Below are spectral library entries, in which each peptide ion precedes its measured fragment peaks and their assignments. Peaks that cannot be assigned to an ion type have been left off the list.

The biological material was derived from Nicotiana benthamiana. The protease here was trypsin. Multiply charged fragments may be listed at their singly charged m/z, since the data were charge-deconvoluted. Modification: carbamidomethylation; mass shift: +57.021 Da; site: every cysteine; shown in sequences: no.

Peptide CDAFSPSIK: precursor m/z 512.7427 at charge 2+
120.081 31 imm(F)
129.102 73 y_1-18
130.086 17 y_1-17
133.043 74 a_1
147.113 38 y_1
173.128 23 int SI-28
201.123 13 int SI
248.069 16 a_2
260.196 12 y_2
276.065 72 b_2
347.102 53 b_3
444.281 65 y_4
531.314 68 y_5
678.381 70 y_6
749.418 100 y_7
864.445 50 y_8
Match confidence: confident, 99%